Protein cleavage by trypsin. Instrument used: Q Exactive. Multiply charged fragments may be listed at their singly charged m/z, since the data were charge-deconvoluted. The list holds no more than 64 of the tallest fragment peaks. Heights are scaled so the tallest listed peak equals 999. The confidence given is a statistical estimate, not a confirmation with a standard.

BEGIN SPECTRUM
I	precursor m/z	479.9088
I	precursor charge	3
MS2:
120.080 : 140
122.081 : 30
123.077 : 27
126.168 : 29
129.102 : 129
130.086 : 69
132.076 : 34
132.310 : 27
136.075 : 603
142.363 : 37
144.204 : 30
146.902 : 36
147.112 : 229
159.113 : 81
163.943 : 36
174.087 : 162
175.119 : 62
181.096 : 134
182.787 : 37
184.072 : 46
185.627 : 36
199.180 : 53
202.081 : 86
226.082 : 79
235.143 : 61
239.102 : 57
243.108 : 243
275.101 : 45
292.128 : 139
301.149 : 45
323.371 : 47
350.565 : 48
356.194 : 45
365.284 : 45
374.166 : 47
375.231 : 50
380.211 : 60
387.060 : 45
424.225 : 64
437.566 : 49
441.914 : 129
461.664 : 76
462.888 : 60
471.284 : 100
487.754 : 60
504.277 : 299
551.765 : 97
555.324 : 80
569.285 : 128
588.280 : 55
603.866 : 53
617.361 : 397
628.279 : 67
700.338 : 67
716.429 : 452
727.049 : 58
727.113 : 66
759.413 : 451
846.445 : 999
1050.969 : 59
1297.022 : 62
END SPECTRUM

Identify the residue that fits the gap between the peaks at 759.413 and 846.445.
Gap of 87.032 observed, consistent with residue mass 87.032 for serine (S).

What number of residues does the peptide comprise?
It has 13 residues.

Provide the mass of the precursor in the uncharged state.
M = (m/z − 1.00728) × 3 = 1436.705 Da.

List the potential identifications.
NSVYQSGFSHALK
Confidence: 99%

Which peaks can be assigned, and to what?
120.08 immonium F, 129.10 y1-H2O, 130.09 y1-NH3, 136.08 immonium Y, 147.11 y1, 174.09 a2, 184.07 b2-H2O, 202.08 b2, 292.13 YQ internal, 301.15 b3, 380.21 y7++, 487.75 y9++, 555.32 y5, 569.29 y10++, 759.41 y7, 846.45 y8

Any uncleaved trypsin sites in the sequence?
No site was missed.

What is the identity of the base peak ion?
The m/z 846.445 peak is y8, meaning the last 8 residues (SGFSHALK), charge 1+.

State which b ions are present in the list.
b2 and b3.